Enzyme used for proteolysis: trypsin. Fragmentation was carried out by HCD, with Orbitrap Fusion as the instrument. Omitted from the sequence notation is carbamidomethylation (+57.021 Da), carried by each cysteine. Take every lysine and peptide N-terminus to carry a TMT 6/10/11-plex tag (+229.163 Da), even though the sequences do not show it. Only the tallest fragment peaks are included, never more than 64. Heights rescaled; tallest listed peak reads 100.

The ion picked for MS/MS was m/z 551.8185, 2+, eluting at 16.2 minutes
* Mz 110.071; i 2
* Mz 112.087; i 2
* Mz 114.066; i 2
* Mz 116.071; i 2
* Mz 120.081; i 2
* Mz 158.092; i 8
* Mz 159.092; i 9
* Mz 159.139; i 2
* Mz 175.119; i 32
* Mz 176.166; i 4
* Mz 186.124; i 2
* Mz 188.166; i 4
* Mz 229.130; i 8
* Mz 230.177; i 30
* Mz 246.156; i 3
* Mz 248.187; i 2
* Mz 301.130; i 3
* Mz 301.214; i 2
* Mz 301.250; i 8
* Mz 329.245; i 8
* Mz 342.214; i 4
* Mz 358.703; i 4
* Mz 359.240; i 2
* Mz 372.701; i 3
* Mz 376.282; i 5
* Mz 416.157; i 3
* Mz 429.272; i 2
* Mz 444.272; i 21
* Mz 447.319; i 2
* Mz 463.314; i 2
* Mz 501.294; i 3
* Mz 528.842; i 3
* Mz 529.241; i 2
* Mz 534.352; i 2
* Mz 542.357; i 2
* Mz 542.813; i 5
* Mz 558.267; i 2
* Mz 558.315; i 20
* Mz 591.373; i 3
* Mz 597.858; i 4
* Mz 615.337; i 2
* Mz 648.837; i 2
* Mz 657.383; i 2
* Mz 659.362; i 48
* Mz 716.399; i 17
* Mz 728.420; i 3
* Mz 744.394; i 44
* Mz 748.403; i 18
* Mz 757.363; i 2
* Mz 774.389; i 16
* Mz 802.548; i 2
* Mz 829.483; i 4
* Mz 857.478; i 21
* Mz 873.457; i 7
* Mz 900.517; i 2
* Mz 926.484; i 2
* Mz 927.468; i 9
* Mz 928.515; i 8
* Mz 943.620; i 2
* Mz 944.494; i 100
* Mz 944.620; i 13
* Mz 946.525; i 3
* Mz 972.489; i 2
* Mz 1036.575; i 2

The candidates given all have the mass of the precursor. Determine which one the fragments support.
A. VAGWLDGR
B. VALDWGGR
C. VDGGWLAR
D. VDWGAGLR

Pick C, VDGGWLAR.

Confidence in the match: 99%
Peak annotations:
- imm. R-NH3, 112.09
- y1-NH3, 158.09
- imm. W, 159.09
- y1, 175.12
- y2-NH3, 229.13
- y2, 246.16
- internal GGW, 301.13
- a1, 301.25
- b1, 329.25
- y3-NH3, 342.21
- y3, 359.24
- internal DGGW, 416.16
- b2, 444.27
- b3, 501.29
- prec-H2O++, 542.81
- b4, 558.32
- y6, 659.36
- a5, 716.40
- b5, 744.39
- y7-NH3, 757.36
- y7, 774.39
- a6, 829.48
- b6, 857.48
- a7, 900.52
- b7, 928.52